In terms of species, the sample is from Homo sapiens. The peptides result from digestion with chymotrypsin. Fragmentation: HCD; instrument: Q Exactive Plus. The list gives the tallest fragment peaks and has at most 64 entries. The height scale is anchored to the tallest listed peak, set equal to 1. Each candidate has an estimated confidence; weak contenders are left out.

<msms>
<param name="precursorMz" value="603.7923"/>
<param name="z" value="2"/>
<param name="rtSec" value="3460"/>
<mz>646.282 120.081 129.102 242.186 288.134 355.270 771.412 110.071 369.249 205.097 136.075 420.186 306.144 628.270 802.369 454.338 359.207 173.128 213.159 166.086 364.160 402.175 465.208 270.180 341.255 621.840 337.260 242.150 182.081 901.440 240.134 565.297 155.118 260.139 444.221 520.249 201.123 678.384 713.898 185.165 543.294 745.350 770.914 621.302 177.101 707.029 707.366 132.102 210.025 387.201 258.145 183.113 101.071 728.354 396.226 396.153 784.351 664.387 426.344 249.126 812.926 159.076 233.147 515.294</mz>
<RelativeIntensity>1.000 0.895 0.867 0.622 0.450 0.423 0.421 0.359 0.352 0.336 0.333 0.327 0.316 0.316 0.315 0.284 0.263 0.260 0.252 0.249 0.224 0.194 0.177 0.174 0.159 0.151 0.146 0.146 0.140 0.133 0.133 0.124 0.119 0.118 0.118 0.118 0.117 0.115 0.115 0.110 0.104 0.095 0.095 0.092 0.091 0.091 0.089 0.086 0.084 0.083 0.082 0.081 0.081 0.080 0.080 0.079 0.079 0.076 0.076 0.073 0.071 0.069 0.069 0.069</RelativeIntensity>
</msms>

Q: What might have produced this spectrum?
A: {"FGTVGVPEHTY": 0.99}

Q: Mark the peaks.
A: 110.071: immonium H; 120.081: immonium F; 136.075: immonium Y; 159.076: GT internal; 173.128: TV-CO internal; 177.101: a2; 182.081: y1; 183.113: TV-H2O internal; 201.123: TV internal; 205.097: b2; 240.134: GTV-H2O internal; 258.145: GTV internal; 288.134: b3-H2O; 306.144: b3; 364.160: PEH internal; 387.201: b4-H2O; 402.175: y3-H2O; 420.186: y3; 444.221: b5-H2O; 465.208: PEHT internal; 543.294: b6-H2O; 628.270: y5-H2O; 646.282: y5; 745.350: y6; 802.369: y7; 901.440: y8

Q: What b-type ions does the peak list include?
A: b2 and b3.

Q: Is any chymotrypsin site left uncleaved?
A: 1 missed: after F1.

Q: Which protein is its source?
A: Thy-1 membrane glycoprotein (THY1, P04216), residues 64 to 74.

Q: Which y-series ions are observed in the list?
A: y1, y3, y5, y6, y7 and y8.